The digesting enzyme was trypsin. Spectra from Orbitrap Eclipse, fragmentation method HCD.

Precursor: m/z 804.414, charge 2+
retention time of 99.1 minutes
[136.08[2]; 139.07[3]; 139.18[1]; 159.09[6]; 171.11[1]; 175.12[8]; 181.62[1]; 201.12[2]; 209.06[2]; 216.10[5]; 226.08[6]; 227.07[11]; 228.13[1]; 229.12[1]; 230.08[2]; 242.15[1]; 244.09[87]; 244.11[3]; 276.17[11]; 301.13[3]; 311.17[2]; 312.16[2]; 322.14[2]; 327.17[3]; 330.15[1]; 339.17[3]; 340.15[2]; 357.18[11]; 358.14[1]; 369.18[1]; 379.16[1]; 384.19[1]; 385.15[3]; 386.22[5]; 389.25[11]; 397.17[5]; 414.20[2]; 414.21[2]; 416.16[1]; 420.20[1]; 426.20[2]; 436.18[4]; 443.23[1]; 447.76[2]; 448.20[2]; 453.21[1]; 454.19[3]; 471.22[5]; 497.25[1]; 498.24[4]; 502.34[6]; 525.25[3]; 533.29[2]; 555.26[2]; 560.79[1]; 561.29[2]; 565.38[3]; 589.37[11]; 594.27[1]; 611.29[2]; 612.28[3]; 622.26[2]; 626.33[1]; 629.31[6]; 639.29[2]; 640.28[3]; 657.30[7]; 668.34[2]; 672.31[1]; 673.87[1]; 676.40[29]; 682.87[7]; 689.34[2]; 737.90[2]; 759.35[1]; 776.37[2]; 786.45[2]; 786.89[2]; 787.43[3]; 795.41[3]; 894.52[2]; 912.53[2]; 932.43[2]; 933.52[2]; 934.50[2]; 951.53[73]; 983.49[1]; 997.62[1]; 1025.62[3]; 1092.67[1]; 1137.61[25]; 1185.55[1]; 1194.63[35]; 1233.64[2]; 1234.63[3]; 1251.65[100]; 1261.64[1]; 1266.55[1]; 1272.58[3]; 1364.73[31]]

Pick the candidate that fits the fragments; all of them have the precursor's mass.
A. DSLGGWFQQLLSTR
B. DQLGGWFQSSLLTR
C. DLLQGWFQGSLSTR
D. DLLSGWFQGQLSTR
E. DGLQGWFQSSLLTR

B
Per candidate, the matched b and y ions number 3 for A, 19 for B, 3 for C, 3 for D and 13 for E.

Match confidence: near certain
Assigned peaks: y1 175.12; y2 276.17; y3 389.25; y4 502.34; y5 589.37; y6 676.40; y8 951.53; y9 1137.61; y10 1194.63; y11 1251.65; y11++ 626.33; y12 1364.73; y12++ 682.87; b2 244.09; b3 357.18; b4 414.20; b5 471.22; b6 657.30; b8 932.43; y7-H2O 786.45; y7-NH3 787.43; y8-H2O 933.52; y8-NH3 934.50; y9-NH3++ 560.79; y11-H2O 1233.64; y11-NH3 1234.63; y12-H2O++ 673.87; y13-H2O++ 737.90; b2-H2O 226.08; b2-NH3 227.07; b3-H2O 339.17; b3-NH3 340.15; b4-NH3 397.17; b5-H2O 453.21; b5-NH3 454.19; b6-H2O 639.29; b6-NH3 640.28; a2 216.10; a5 443.23; a6 629.31; prec-H2O++ 795.41; int. LG 171.11; int. SL 201.12; int. LGG 228.13; int. QL 242.15; int. GGW 301.13; int. LGGW 414.21; int. GGWF 448.20; Imm-W 159.09
Another precursor seems to contribute: VRVPLPYSILSDSSEVC[+57.0215]LFTK/3 at m/z 804.10, with b5 565.38; y5 668.34; b8 912.53; y8 983.49; b9 1025.62; y10 1185.55; y11 1272.58